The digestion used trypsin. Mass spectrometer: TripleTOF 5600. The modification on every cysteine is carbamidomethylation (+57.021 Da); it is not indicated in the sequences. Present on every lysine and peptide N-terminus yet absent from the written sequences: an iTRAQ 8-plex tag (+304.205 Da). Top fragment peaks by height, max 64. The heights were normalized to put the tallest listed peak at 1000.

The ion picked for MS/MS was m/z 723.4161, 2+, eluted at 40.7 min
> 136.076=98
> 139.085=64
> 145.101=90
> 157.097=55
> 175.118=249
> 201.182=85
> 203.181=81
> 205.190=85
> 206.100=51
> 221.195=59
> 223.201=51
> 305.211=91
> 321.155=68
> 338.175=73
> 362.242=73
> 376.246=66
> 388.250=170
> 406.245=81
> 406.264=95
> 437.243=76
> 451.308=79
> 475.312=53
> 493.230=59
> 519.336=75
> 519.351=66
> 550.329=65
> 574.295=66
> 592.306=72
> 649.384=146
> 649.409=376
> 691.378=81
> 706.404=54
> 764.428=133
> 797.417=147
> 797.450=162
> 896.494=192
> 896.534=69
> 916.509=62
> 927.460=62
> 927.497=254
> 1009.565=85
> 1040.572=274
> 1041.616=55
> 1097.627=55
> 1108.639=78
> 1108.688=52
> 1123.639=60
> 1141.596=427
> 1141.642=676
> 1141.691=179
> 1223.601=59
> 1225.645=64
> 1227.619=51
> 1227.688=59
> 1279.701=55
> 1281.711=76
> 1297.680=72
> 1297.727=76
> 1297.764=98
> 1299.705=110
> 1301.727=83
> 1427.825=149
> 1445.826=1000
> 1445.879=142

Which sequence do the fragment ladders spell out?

With a charge of 2+, the precursor at m/z 723.4161 amounts to 1444.818 Da as a neutral molecule.

y series | from C-terminus | start H2O + H+ (19.018):
y1 175.118: +156.100 = R
y3 437.243: +262.125 = a gap (could be V + Y, in either order)
y4 550.329: +113.086 = L/I
y5 649.409: +99.080 = V
y6 764.428: +115.019 = D
y7 927.497: +163.069 = Y
y8 1040.572: +113.075 = L/I
Going from the last y ion to the whole peptide (MH+): 405.25 = T with the terminal +304.21

b series, read from the N-terminus, starting from a proton (1.007):
b1 406.264: +405.257 = T with the terminal +304.21
b2 519.351: +113.087 = L/I
b4 797.450: +278.099 = a gap (could be D + Y, or F + M, in either order)

These singly charged ions give only part of the sequence: TLYDVL<262.125>R. Leu and Ile weigh the same, so both are written L.

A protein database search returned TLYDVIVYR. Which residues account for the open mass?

VY weighs 262.132, for the gap of 262.125.
The peptide's calculated mass is 1444.823 Da.

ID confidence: 0.99
Fragment annotation: 136.076: imm Y, 175.118: y1, 305.211: tag ion, 321.155: y2-NH3, 406.264: b1, 437.243: y3, 519.351: b2, 550.329: y4, 649.409: y5, 764.428: y6, 797.450: b4, 896.494: b5, 927.497: y7, 1040.572: y8, 1108.639: b7, 1445.826: precursor